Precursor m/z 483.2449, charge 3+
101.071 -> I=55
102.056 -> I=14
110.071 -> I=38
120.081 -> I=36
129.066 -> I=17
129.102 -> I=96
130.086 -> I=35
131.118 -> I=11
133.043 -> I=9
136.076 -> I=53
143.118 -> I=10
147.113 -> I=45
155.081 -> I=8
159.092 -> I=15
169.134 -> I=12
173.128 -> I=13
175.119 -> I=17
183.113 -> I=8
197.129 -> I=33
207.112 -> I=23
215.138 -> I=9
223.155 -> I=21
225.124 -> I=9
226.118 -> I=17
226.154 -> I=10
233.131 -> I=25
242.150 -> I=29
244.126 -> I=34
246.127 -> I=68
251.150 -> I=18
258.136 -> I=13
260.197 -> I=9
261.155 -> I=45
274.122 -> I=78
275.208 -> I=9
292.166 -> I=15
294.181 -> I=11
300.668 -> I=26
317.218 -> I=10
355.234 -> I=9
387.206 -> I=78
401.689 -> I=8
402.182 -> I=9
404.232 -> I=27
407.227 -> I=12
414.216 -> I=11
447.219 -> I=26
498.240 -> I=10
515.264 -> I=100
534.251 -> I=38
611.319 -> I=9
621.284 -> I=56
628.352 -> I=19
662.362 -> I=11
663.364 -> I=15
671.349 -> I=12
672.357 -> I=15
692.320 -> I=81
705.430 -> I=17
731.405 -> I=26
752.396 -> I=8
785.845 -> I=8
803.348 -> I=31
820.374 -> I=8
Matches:
1. C(+57.02)LLQIQASSGENK: 99%
PTMs: carbamidomethylation on C1 | Chemical formula: C59H102N18O22S | Theoretical neutral mass: 1446.7137 Da | Error: -0.6 ppm | Intensity explained: 60% | Bonds covered: 10 of 12 | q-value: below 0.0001 | Protein's organism: Mus musculus
Assigned peaks: 101.07: imm. Q, 102.06: imm. E, 129.10: y(1)-18, 130.09: y(1)-17, 133.04: a(1), 147.11: y(1), 242.15: LQ internal, 244.13: y(2)-17, 246.13: a(2), 261.16: y(2), 274.12: b(2), 355.23: LLQ internal, 387.21: b(3), 401.69: y(8)-18^2, 402.18: y(8)-17^2, 447.22: y(4), 498.24: b(4)-17, 515.26: b(4), 534.25: y(5), 611.32: b(5)-17, 621.28: y(6), 628.35: b(5), 692.32: y(7), 803.35: y(8)-17, 820.37: y(8)

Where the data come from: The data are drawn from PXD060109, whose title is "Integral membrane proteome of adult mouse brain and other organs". organism=Mus musculus. Sample conditions: genotype: wild type; material: heart; extract: integral membrane fraction (carbonate-extracted); time: adult. The protease used was trypsin.